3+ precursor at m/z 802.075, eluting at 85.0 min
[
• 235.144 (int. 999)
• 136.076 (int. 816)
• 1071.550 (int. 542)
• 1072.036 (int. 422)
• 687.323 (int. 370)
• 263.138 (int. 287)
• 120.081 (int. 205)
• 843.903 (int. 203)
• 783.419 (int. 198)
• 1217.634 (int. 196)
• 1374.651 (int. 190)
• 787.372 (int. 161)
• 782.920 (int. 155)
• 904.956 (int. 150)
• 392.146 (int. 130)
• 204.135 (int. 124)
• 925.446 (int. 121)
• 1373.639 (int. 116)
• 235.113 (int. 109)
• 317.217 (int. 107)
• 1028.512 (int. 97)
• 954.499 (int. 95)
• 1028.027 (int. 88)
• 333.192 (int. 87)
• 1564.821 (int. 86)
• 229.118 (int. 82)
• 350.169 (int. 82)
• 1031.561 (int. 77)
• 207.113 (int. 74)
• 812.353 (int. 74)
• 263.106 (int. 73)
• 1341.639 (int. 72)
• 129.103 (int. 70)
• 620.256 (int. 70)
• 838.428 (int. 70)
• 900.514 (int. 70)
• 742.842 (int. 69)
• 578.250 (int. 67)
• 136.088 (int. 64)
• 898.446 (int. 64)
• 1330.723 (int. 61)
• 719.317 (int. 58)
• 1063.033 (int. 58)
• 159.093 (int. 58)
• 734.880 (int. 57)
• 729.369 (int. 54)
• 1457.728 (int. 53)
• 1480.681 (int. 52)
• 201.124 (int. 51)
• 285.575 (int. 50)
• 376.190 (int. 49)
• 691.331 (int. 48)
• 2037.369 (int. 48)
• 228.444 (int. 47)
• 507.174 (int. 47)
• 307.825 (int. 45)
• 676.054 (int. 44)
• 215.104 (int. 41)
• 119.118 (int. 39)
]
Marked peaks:
* 204.135 = y2
* 317.217 = y3
* 900.514 = y8
* 1031.561 = y9
* 1217.634 = y10
* 1330.723 = y11
* 1564.821 = y13
* 782.920 = y13^2+
* 904.956 = y15^2+
* 954.499 = y16^2+
* 1028.027 = y17^2+
* 1071.550 = y18^2+
* 263.138 = b2
* 350.169 = b3
* 1373.639 = b11
* 687.323 = b11^2+
* 129.103 = y1-H2O
* 838.428 = y14-H2O^2+
* 1063.033 = y18-NH3^2+
* 235.144 = a2
* 215.104 = internal-VD
* 120.081 = immonium F
* 136.076 = immonium Y
* 159.093 = immonium W
* 783.419 = y13^2+ M+1
* 1374.651 = b11 M+1
Shortlist:
1. YVSFVDEPHIWMVDQQLLGK | 0.99
Mods: none; Molecular formula: C112H166N26O31S; Matched intensity: 66%; Order not fixed by the main ion series: Y1-V2, D6-E7, P8-H9, V13-L17, G19-K20

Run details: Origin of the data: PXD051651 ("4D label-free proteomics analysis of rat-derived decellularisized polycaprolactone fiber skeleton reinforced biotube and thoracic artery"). Taxon: Rattus norvegicus. Experimental condition: material: decellularized polycaprolactone fiber reinforced biotube. Protein digestion was performed with trypsin. Acquired on Orbitrap Fusion with HCD.